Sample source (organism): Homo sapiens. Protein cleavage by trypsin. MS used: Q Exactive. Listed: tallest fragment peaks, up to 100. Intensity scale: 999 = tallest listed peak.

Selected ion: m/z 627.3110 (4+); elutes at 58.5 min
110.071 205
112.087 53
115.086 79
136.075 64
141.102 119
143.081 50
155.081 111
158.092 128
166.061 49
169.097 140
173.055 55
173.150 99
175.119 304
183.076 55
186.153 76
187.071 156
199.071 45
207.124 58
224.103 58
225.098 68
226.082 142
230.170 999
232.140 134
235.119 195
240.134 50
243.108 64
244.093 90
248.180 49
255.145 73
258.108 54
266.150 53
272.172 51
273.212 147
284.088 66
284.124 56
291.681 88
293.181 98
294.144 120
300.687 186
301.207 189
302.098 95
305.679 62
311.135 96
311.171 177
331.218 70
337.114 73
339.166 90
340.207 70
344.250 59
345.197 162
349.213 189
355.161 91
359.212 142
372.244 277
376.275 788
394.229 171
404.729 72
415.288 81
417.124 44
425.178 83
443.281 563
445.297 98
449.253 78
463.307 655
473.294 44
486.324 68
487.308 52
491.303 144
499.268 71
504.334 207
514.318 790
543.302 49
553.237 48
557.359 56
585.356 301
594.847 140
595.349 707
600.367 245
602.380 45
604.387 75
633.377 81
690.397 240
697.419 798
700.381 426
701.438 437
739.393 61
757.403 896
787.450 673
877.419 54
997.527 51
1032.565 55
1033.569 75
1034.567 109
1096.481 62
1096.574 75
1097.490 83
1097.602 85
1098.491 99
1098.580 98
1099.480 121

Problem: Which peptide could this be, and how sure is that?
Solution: {"[TMT6plex]-AAAAADGPPAADGEDGQDPHSK[TMT6plex]": "near certain"}

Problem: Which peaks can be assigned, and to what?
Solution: 376.28 [y1+], 463.31 [y2+], 600.37 [y3+], 300.69 [y3++], 697.42 [y4+], 349.21 [y4++], 997.53 [y7+], 499.27 [y7++], 301.21 [b1+], 372.24 [b2+], 443.28 [b3+], 514.32 [b4+], 585.36 [b5+], 700.38 [b6+], 757.40 [b7+], 445.30 [y2-H2O+], 291.68 [y3-H2O++], 340.21 [y4-H2O++], 739.39 [b7-H2O+], 273.21 [a1+], 344.25 [a2+], 415.29 [a3+], 486.32 [a4+], 557.36 [a5+], 115.09 [int(AA-CO)], 141.10 [int(PA-CO)], 143.08 [int(AA)], 155.08 [int(GP)], 169.10 [int(PA)], 173.06 [int(DG)], 187.07 [int(AD)], 207.12 [int(PH-CO)], 225.10 [int(HS)], 235.12 [int(PH)], 240.13 [int(PAA)], 244.09 [int(QD)], 258.11 [int(AAD)], 266.15 [int(PPA)], 284.09 [int(DGE-H2O)], 302.10 [int(DGE)], 355.16 [int(PAAD)], 417.12 [int(DGED)], 110.07 [Imm-H], 230.17 [tag ion]